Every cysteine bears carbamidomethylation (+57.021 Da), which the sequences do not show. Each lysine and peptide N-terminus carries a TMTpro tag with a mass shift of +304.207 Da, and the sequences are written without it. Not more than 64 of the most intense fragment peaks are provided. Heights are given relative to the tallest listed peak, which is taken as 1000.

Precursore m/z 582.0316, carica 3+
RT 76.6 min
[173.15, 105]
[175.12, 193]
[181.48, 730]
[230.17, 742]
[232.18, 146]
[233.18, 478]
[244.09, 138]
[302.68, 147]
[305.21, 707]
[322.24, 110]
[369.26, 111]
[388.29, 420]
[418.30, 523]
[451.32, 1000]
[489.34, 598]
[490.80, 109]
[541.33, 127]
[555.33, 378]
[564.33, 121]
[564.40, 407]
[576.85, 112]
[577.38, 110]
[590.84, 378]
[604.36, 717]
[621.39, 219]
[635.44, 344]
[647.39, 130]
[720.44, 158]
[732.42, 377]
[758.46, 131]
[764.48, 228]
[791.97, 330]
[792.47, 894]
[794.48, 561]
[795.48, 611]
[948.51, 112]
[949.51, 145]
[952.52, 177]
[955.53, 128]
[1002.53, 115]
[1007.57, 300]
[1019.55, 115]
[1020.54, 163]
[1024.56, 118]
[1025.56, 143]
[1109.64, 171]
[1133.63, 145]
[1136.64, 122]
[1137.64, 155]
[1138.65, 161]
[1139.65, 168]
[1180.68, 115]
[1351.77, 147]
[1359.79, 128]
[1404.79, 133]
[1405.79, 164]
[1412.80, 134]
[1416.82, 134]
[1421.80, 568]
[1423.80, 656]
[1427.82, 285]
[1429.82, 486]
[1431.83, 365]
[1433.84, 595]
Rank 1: KNEEALK (prob. 0.70); alternatively KENEALK (prob. 0.30)
More than one peptide fits the precursor and some of the fragments.
Assigned peaks (best match):
y_1: 451.32
whole tag: 305.21
y_2: 564.40
b_4^2+: 555.33
b_5^2+: 590.84
y_3: 635.44
y_6: 1007.57
y_4: 764.48
b_4: 1109.64
b_6^2+: 647.39
b_5: 1180.68
b_1^2+: 369.26
b_3^2+: 490.80

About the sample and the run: The study's record names Homo sapiens and Mus musculus. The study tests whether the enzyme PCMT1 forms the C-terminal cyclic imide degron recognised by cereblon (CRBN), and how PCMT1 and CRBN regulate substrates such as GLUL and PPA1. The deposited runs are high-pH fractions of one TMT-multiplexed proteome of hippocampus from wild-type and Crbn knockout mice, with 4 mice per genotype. The digestion used trypsin. Instrument: Orbitrap Eclipse (fragmentation by HCD).